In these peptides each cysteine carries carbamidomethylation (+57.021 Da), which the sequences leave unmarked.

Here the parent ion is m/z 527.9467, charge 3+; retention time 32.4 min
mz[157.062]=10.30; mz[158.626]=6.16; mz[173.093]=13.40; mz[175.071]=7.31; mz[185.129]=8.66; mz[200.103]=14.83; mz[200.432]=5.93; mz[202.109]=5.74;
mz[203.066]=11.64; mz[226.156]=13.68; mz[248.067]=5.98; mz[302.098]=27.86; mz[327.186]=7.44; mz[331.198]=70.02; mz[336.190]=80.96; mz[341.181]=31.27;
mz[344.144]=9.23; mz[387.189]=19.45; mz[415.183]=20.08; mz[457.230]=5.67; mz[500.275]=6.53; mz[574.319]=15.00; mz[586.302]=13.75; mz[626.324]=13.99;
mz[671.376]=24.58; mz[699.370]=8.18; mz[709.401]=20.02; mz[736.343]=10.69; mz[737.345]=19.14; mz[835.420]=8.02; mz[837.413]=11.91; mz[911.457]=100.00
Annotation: 331.198 y3 +PSK, 574.319 y5 +KD, 671.376 y6 +P, 336.190 y6 2+, 203.066 b2 +SD, 586.302 b5 +VQR, 699.370 b6 +I, 911.457 b8 +PD, 626.324 b11 2+ +PKD, 327.186 y6-H2O 2+, 175.071 a2, 226.156 int PK, 341.181 int DPK
Sequence: SDVQRIPDPKDPSK, probability 0.90
Modifications: none | Elemental formula: C67H112N20O24 | Theoretical neutral mass: 1580.8158 Da | Error: +1.5 ppm | Intensity explained: 63% | Bonds covered: 6 of 13 | Taxon: Ramazzottius varieornatus | Precursor neutral mass: 1580.818 Da | Residues the ladder does not order: S1-D2, V3-R5, P7-D8, K10-D11, P12-K14

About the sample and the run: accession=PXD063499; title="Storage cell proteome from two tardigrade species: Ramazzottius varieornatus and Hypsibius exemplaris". The study covers Ramazzottius varieornatus and Hypsibius exemplaris. Sample conditions: material: storage cells; treatment: starved 48 h. Protein cleavage by trypsin. Setup: Orbitrap Exploris 480, HCD.